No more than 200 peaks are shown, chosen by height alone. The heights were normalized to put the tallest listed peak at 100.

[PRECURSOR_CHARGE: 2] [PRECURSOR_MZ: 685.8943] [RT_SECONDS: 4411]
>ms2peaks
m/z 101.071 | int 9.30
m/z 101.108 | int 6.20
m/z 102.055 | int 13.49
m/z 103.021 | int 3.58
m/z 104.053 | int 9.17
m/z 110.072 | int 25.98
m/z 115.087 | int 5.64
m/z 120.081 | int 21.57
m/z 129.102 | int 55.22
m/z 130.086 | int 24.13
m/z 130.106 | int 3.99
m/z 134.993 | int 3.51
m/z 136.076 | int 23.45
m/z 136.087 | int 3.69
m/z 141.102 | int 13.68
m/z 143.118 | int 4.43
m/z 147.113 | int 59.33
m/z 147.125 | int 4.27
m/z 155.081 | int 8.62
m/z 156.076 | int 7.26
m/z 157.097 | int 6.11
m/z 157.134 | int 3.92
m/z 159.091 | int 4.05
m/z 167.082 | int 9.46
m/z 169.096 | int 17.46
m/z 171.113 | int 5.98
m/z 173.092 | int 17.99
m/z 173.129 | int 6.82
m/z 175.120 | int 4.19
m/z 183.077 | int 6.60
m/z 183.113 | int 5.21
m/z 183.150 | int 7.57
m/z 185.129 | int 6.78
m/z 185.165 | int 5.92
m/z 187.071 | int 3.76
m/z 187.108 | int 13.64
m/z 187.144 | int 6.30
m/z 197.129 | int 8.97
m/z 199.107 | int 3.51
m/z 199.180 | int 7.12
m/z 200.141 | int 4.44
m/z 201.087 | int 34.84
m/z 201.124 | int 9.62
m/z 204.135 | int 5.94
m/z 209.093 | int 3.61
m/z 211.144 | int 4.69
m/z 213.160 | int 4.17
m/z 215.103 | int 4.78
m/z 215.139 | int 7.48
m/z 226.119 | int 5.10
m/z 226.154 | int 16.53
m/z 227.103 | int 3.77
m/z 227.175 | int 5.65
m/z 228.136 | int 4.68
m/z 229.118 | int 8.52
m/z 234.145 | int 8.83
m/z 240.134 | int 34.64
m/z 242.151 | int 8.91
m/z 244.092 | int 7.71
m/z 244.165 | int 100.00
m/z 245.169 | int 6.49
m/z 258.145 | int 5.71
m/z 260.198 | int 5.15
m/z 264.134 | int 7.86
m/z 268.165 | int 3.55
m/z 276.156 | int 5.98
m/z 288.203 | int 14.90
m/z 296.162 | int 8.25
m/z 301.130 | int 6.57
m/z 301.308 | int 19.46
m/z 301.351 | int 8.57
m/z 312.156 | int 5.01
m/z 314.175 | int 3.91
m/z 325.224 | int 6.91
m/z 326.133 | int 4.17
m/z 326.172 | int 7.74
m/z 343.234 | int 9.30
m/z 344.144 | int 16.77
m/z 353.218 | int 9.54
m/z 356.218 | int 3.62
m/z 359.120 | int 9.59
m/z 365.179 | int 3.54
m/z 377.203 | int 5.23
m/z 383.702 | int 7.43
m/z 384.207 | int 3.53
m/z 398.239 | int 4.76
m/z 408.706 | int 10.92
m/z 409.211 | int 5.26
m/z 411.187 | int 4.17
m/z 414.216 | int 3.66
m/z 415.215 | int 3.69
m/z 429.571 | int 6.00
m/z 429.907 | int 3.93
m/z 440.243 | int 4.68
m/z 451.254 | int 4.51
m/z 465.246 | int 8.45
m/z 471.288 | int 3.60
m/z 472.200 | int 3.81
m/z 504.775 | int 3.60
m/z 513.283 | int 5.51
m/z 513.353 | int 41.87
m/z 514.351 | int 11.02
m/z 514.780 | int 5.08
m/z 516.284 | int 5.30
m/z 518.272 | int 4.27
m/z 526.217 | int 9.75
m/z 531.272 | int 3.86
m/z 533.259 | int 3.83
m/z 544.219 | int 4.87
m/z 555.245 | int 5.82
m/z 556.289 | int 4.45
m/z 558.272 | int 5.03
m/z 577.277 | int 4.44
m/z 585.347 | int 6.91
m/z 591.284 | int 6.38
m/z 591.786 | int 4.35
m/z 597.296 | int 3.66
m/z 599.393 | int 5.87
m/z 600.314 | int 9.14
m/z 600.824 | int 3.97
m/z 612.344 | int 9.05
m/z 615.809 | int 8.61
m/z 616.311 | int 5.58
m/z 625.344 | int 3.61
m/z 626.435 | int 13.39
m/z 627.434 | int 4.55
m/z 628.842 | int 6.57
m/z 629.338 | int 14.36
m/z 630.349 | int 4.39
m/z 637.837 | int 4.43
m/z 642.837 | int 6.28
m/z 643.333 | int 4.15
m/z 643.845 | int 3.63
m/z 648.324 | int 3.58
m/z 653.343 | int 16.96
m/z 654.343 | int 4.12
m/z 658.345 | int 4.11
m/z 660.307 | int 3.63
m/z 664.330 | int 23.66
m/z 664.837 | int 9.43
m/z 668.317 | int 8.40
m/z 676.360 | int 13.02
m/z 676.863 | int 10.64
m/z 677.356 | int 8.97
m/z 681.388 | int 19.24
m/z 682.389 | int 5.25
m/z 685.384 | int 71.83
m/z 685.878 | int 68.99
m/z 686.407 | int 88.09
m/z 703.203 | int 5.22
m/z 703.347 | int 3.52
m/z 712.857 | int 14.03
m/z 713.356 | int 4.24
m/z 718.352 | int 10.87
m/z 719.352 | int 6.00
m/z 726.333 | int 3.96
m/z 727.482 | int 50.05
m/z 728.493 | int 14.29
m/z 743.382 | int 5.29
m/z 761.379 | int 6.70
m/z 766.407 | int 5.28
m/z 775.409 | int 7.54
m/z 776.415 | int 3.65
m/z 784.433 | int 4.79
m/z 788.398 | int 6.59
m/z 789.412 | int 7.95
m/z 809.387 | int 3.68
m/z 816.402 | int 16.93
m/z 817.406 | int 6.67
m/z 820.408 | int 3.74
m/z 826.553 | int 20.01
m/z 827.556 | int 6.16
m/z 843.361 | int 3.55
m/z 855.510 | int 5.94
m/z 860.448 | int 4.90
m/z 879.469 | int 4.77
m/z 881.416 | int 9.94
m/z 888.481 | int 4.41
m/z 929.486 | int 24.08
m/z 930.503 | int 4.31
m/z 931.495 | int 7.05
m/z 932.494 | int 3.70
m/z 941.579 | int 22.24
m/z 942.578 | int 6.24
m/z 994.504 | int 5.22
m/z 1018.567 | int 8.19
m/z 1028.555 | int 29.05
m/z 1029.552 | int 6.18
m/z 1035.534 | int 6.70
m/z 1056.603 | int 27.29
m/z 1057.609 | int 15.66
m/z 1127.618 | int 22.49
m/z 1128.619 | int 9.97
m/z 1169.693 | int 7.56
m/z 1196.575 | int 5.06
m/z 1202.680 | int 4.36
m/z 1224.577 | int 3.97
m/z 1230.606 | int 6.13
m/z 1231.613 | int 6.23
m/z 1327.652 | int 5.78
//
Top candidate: PAALYHYLVVPK (confident)
Modified residues: none
Formula: C68H103N15O15
Calculated mass: 1369.7758 Da
Protein: Adenosine 5'-monophosphoramidase HINT3 (Hint3, Q9CPS6)
Taxon: Mus musculus
Precursor neutral mass: 1369.774 Da
Assigned peaks: 147.113 y1, 244.165 y2, 343.234 y3, 855.510 y7, 1018.567 y8, 169.096 b2, 240.134 b3, 353.218 b4, 516.284 b5, 653.343 b6, 816.402 b7, 408.706 b7++, 929.486 b8, 465.246 b8++, 1028.555 b9, 514.780 b9++, 1127.618 b10, 129.102 y1-H2O, 130.086 y1-NH3, 226.154 y2-H2O, 325.224 y3-H2O, 141.102 a2, 625.344 a6, 414.216 LYH internal, 513.283 HYLV internal, 577.277 LYHY internal, 101.108 immonium K, 110.072 immonium H, 136.076 immonium Y, 130.106 y1-H2O isotope, 245.169 y2 isotope, 409.211 b7++ isotope, 654.343 b6 isotope, 817.406 b7 isotope, 1029.552 b9 isotope, 1128.619 b10 isotope

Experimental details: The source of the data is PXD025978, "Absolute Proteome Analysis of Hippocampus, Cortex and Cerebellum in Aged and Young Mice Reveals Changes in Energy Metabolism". The material is from Mus musculus. Sample details: strain: C57BL/10J; extract: SDS lysate, MED FASP LysC and trypsin digest. Cleaved with trypsin. MS instrument: Q Exactive HF | fragmentation: HCD.